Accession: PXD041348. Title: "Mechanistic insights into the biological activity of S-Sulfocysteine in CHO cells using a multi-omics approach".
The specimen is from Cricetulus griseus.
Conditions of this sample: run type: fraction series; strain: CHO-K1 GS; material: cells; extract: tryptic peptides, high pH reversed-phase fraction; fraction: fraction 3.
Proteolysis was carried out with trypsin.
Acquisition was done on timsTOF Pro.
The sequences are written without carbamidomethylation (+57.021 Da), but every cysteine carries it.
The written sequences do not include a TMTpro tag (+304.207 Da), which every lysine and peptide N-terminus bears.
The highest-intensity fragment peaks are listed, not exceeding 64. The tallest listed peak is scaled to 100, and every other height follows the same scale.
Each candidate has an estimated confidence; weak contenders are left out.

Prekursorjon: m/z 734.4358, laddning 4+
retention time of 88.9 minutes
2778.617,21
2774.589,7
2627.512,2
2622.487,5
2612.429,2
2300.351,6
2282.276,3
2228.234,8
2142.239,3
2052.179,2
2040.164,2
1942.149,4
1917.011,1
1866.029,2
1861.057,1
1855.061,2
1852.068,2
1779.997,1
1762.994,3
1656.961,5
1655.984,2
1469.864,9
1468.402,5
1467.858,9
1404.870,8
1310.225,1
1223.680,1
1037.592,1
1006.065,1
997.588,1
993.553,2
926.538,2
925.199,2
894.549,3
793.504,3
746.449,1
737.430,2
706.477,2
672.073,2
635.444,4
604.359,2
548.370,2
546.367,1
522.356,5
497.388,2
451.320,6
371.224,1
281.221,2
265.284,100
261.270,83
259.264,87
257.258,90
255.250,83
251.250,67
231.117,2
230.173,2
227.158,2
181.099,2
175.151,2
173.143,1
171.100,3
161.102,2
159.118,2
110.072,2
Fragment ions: precursor(2+) 1467.86, y1 451.32, y2 522.36, b7 1656.96, y3 635.44, y6 894.55, y5 793.50, b12 2142.24, b14-H2O 2282.28, y4 706.48, b9 1855.06, y14-H2O(2+) 997.59
Hits: {"ADKDEGKPTSVTSALAK": 0.90}
Elemental formula: C104[13C]28H224N24[15N]8O40
Cleavages seen: 8 of 16
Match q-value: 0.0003
Protein: MICOS complex subunit MIC60 (Immt, A0A9J7JYY5)
Residues the ladder does not order: A1-K7, P8-T9, S10-V11